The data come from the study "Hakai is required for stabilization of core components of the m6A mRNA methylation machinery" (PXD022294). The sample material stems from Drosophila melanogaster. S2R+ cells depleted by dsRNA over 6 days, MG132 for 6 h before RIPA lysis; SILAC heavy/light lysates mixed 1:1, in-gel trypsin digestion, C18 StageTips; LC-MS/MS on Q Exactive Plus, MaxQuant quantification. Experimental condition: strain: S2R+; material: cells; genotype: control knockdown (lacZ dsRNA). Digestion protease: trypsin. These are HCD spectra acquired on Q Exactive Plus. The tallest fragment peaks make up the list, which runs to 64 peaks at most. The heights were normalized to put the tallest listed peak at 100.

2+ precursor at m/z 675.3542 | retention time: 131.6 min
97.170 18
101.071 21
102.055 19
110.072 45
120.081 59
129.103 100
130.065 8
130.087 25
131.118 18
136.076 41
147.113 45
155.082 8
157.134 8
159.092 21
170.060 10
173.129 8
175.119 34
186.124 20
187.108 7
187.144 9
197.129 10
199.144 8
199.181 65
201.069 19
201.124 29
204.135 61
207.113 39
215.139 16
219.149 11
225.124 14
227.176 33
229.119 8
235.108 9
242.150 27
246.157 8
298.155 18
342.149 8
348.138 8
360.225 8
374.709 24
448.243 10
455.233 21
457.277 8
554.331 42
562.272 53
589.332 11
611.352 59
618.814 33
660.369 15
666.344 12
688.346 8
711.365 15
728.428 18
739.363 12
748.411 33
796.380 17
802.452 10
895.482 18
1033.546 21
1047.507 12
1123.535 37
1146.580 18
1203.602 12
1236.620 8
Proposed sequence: ILC[+125.0477]FHGPPGVGK
P(correct): 99%
Modifications: N-ethylmaleimide on C3; Elemental formula: C63H96N16O15S; Calculated mass: 1348.6962 Da; Precursor mass error: -1.7 ppm; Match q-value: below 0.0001; Organism: Drosophila melanogaster; Neutral mass: 1348.694 Da; Residues the ladder does not order: none
Fragment assignments:
97.170 18 unassigned
101.071 21 unassigned
102.055 19 unassigned
110.072 45 H immonium
120.081 59 F immonium
129.103 100 y1-H2O
130.065 8 unassigned
130.087 25 y1-NH3
131.118 18 unassigned
136.076 41 unassigned
147.113 45 y1
155.082 8 internal GP
157.134 8 unassigned
159.092 21 unassigned
170.060 10 unassigned
173.129 8 unassigned
175.119 34 unassigned
186.124 20 y2-H2O
187.108 7 y2-NH3
187.144 9 unassigned
197.129 10 unassigned
199.144 8 unassigned
199.181 65 a2
201.069 19 unassigned
201.124 29 unassigned
204.135 61 y2
207.113 39 unassigned
215.139 16 unassigned
219.149 11 unassigned
225.124 14 unassigned
227.176 33 b2
229.119 8 unassigned
235.108 9 unassigned
242.150 27 unassigned
246.157 8 unassigned
298.155 18 unassigned
342.149 8 internal LC[+125.0477]
348.138 8 unassigned
360.225 8 y4
374.709 24 y8^2+
448.243 10 y9^2+
455.233 21 b3
457.277 8 y5
554.331 42 y6
562.272 53 y10^2+
589.332 11 unassigned
611.352 59 y7
618.814 33 y11^2+
660.369 15 unassigned
666.344 12 unassigned
688.346 8 unassigned
711.365 15 a5
728.428 18 unassigned
739.363 12 b5
748.411 33 y8
796.380 17 b6
802.452 10 unassigned
895.482 18 y9
1033.546 21 unassigned
1047.507 12 b9
1123.535 37 y10
1146.580 18 b10
1203.602 12 b11
1236.620 8 y11